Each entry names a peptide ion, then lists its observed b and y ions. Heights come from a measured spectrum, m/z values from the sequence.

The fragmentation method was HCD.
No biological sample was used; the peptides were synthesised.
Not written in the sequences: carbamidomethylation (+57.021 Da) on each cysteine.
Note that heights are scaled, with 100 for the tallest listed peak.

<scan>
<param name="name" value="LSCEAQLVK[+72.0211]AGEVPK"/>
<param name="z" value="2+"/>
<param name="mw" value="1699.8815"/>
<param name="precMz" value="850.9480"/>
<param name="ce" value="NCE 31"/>
<mz>147.113 201.123 244.166 343.234 472.277 490.197 529.298 586.803 600.335 679.835 750.890 800.451 899.520 1140.662 1172.598 1211.699 1229.620 1340.742</mz>
<ab>67.0 12.8 100.0 40.0 40.2 22.9 24.5 4.1 24.2 15.6 1.9 34.3 45.5 9.1 4.5 21.2 5.0 8.7</ab>
<ion>"y1" "b2" "y2" "y3" "y4" "b4" "y5" "b10++" "y6" "b12++" "y13++" "y7" "y8" "y10" "b10" "y11" "b11" "y12"</ion>
</scan>

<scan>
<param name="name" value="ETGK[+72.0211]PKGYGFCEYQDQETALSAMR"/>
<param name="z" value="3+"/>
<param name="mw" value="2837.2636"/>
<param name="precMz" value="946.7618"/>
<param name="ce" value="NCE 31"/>
<mz>175.119 306.159 377.197 464.229 495.748 577.313 648.350 713.383 749.397 770.404 878.440 916.893 990.489 1006.499 1121.526 1249.584 1541.690</mz>
<ab>100.0 2.7 8.7 30.4 3.4 13.3 17.1 1.4 36.2 3.3 14.6 2.5 9.8 12.7 22.1 4.6 1.2</ab>
<ion>"y1" "y2" "y3" "y4" "b9++" "y5" "y6" "b6" "y7" "b7" "y8" "b15++" "b9" "y9" "y10" "y11" "y13"</ion>
</scan>

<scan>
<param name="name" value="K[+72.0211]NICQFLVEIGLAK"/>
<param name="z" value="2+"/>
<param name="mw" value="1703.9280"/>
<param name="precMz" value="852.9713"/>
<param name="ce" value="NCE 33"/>
<mz>147.113 218.150 315.166 331.234 388.255 428.250 488.750 501.340 630.382 659.347 729.451 842.535 976.492 989.603 1117.662 1317.687</mz>
<ab>8.2 21.7 100.0 6.3 43.5 51.3 0.7 29.7 35.9 1.3 27.9 28.1 0.5 32.2 21.5 4.6</ab>
<ion>"y1" "y2" "b2" "y3" "y4" "b3" "b7++" "y5" "y6" "b10++" "y7" "y8" "b7" "y9" "y10" "b10"</ion>
</scan>

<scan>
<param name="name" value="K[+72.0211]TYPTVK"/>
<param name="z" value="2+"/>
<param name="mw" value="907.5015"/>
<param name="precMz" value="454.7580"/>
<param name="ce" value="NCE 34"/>
<mz>147.113 246.181 302.171 347.229 444.282 465.234 562.287 607.345 663.335 708.393</mz>
<ab>40.2 27.1 24.7 16.2 100.0 23.6 2.3 56.3 1.7 45.7</ab>
<ion>"y1" "y2" "b2" "y3" "y4" "b3" "b4" "y5" "b5" "y6"</ion>
</scan>

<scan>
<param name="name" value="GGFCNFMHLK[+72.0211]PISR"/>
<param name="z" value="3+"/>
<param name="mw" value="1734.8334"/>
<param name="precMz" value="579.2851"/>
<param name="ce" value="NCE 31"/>
<mz>115.050 175.119 236.648 262.119 336.706 375.235 393.248 461.777 472.288 527.297 532.726 600.832 657.853 672.404 785.488 839.913 1053.587 1064.444 1200.656 1314.699</mz>
<ab>8.1 100.0 2.1 19.8 4.9 26.9 4.8 37.1 93.0 19.7 1.0 25.6 40.8 25.0 49.2 12.5 6.9 2.0 18.4 0.7</ab>
<ion>"b2" "y1" "y4++" "b3" "y5++" "y3" "y6++" "y7++" "y4" "y8++" "b9++" "y9++" "y10++" "y5" "y6" "y13++" "y8" "b9" "y9" "y10"</ion>
</scan>

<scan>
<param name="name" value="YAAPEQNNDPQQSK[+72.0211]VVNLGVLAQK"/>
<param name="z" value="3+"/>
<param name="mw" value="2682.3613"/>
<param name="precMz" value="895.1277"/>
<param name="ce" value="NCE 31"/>
<mz>147.113 230.150 235.108 275.171 306.145 346.208 403.198 459.293 471.293 532.240 558.361 615.382 620.885 660.299 664.401 728.466 774.342 792.459 840.986 842.509 871.903 888.385 898.499 941.578 955.521 1003.412 1012.542 1035.000 1040.646 1063.511 1100.464 1113.045 1189.619 1228.523 1240.762 1260.656 1327.794 1356.582 1443.614 1455.853 1583.911 1643.730 1742.798</mz>
<ab>25.9 1.7 100.0 24.0 45.6 54.6 3.7 74.8 0.2 9.2 16.0 89.3 0.9 18.1 2.0 36.2 17.0 1.6 11.9 69.1 2.2 9.7 0.3 87.3 2.9 45.2 1.6 2.6 54.7 2.0 2.9 1.2 1.8 6.3 7.0 0.7 31.0 7.9 11.7 1.4 0.4 0.5 0.7</ab>
<ion>"y1" "y4++" "b2" "y2" "b3" "y3" "b4" "y4" "y9++" "b5" "y5" "y6" "y11++" "b6" "y12++" "y7" "b7" "y14++" "y15++" "y8" "b15++" "b8" "y16++" "y9" "y17++" "b9" "y18++" "b18++" "y10" "b19++" "b10" "b20++" "y21++" "b11" "y11" "y23++" "y12" "b12" "b13" "y13" "y14" "b14" "b15"</ion>
</scan>

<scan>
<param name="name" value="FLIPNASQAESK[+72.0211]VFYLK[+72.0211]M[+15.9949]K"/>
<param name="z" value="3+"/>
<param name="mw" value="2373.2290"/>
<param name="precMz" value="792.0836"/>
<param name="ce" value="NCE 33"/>
<mz>147.113 261.160 294.148 374.244 494.264 607.348 656.377 770.412 871.467 917.480 1016.549 1057.546 1071.547 1158.579 1216.665</mz>
<ab>60.8 100.0 24.5 12.0 36.3 24.9 12.1 33.7 9.5 39.9 21.3 8.2 82.7 9.2 8.1</ab>
<ion>"y1" "b2" "y2" "b3" "y3" "y4" "b6" "y5" "b8" "y6" "y7" "y17++" "b10" "b11" "y8"</ion>
</scan>

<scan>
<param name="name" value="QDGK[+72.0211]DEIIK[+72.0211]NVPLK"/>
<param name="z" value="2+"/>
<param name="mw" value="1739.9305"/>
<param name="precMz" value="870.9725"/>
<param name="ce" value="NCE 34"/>
<mz>147.113 244.093 260.197 301.114 357.250 456.318 570.361 770.477 883.561 1125.688 1171.584 1240.715</mz>
<ab>41.6 21.6 12.8 20.4 100.0 20.0 21.4 32.8 32.7 15.5 31.9 31.1</ab>
<ion>"y1" "b2" "y2" "b3" "y3" "y4" "y5" "y6" "y7" "y9" "b9" "y10"</ion>
</scan>